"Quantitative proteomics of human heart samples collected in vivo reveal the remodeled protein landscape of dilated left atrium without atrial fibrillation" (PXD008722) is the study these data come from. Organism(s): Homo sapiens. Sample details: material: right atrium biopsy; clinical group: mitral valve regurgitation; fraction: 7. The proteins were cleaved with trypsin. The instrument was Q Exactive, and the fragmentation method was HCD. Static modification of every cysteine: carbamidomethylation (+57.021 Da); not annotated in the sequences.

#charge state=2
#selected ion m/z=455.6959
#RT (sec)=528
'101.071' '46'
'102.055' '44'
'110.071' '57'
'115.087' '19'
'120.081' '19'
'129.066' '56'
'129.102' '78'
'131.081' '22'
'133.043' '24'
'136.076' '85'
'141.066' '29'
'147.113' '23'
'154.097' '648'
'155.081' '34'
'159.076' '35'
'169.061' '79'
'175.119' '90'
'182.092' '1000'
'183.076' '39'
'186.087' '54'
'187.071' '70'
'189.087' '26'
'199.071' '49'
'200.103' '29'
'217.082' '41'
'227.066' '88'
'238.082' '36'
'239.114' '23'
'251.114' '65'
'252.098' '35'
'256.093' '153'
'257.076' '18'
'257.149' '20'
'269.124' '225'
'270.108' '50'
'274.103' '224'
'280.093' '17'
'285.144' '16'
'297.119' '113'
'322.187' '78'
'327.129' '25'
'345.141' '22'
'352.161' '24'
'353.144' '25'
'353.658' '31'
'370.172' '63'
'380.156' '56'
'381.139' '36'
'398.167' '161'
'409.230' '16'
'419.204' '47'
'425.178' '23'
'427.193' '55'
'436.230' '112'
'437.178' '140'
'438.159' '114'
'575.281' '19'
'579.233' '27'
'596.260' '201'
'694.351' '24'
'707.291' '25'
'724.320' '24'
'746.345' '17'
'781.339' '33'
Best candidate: EGQCNFR [99%]
Calculated monoisotopic mass: 909.3763 Da
Error: +1.0 ppm
Protein: Neural cell adhesion molecule L1 (L1CAM, P32004)
Measured neutral mass: 909.377 Da
Order not fixed by the main ion series: none
Assigned peaks: 175.119 (y1); 322.187 (y2); 436.230 (y3); 596.260 (y4); 724.320 (y5); 781.339 (y6); 187.071 (b2); 419.204 (y3-NH3); 579.233 (y4-NH3); 707.291 (y5-NH3); 169.061 (b2-H2O); 297.119 (b3-H2O); 102.055 (a1); 159.076 (a2); 101.071 (immonium Q); 120.081 (immonium F); 133.043 (immonium C(cam))